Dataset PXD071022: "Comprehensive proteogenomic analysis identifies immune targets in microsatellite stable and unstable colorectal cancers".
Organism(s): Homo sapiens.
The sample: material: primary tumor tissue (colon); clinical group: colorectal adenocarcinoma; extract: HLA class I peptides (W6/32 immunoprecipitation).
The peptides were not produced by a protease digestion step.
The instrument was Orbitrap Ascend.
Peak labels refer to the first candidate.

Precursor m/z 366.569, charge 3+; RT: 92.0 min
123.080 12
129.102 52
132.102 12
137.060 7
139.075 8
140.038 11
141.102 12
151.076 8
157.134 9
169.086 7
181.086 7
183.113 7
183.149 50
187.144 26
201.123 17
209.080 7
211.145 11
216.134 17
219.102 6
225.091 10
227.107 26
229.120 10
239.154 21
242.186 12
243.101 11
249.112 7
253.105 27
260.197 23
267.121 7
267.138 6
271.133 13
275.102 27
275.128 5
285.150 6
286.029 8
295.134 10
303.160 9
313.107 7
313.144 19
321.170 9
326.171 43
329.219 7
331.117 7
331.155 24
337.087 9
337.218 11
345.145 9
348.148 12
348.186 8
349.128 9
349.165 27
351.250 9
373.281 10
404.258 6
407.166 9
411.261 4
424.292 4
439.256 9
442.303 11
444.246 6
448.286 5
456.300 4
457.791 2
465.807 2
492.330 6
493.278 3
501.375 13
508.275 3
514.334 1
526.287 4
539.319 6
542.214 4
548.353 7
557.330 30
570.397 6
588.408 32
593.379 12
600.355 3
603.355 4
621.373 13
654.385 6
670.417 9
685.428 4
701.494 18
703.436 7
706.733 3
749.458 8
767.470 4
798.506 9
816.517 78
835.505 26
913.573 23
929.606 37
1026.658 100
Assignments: [(132.102, "y(1) +L"), (260.197, "y(2) +K"), (373.281, "y(3) +I"), (187.144, "y(3)(2+)"), (501.375, "y(4) +K"), (588.408, "y(5) +S"), (701.494, "y(6) +L"), (351.250, "y(6)(2+)"), (816.517, "y(7) +D"), (929.606, "y(8) +L"), (1026.658, "y(9) +P"), (242.186, "y(2)-H2O"), (570.397, "y(5)-H2O"), (798.506, "y(7)-H2O"), (456.300, "y(8)-H2O(2+)"), (141.102, "a(2)"), (326.171, "internal-PLD"), (329.219, "internal-LSK"), (439.256, "internal-PLDL"), (442.303, "internal-LSKI"), (444.246, "internal-DLSK"), (526.287, "internal-PLDLS"), (654.385, "internal-PLDLSK")]
Possible peptides: {"APLDLSKIKL": "99%"}
Modifications: none
Elemental formula: C51H92N12O14
Calculated mass: 1096.6856 Da
Bond coverage: 9 of 9
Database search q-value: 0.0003
Order not fixed by the main ion series: none